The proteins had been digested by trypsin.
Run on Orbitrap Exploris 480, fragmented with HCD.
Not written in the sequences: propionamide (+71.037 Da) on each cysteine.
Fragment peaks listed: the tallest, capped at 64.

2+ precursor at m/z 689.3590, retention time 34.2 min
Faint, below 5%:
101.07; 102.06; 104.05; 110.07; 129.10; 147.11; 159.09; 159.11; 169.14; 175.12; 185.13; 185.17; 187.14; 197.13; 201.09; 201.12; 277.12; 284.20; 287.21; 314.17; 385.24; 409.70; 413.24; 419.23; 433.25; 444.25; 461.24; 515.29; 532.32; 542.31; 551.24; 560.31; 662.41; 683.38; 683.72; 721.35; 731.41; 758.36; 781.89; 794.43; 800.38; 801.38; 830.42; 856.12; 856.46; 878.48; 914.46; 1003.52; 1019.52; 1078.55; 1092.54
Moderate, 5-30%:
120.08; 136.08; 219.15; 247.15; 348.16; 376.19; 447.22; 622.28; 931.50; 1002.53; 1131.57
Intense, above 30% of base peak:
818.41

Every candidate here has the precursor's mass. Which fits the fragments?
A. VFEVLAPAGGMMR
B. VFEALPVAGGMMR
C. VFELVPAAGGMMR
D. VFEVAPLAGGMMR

Answer B: VFEALPVAGGMMR. Matched b and y ions by option: 7 for A, 13 for B, 7 for C and 7 for D.

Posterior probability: 0.99
Fragment assignments:
imm(E): 102.06
imm(M): 104.05
imm(F): 120.08
int(PV-CO): 169.14
y1: 175.12
int(AL): 185.13
int(PV): 197.13
int(EA): 201.09
a2: 219.15
b2: 247.15
int(FE): 277.12
int(EAL): 314.17
int(FEA): 348.16
b3: 376.19
y8++: 409.70
a4: 419.23
b4: 447.22
int(FEAL): 461.24
a5: 532.32
b5-H2O: 542.31
y5: 551.24
b5: 560.31
y6: 622.28
y7: 721.35
y8-NH3: 801.38
y8: 818.41
y9-NH3: 914.46
y9: 931.50
y10: 1002.53
y11: 1131.57